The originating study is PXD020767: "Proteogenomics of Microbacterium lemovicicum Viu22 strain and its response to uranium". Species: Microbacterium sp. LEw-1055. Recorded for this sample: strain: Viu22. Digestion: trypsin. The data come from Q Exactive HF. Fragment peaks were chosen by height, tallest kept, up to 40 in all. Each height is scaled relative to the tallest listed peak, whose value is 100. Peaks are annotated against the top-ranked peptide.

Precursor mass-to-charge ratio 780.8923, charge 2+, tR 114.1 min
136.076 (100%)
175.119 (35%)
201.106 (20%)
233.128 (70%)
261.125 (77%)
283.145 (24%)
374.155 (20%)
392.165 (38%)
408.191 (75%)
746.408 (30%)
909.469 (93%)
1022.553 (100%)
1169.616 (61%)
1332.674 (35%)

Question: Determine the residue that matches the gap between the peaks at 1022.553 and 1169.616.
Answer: It works out to 147.063, which fits phenylalanine (F) (residue mass 147.068).

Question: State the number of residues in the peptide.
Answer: Residues: 12.

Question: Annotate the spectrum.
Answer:
175.12	y1
746.41	y6
909.47	y7
1022.55	y8
1169.62	y9
1332.67	y10
392.17	b3
374.16	b3-H2O
201.11	a2
233.13	internal-PY-CO
261.13	internal-PY
408.19	internal-PYF
136.08	imm. Y

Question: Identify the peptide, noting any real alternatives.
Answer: MPYFLYSLEELR (high)

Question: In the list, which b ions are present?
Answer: b3.

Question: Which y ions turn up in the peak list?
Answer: y1, y6, y7, y8, y9 and y10.

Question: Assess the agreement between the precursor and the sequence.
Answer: Calc. m/z 780.8920, error +0.4 ppm.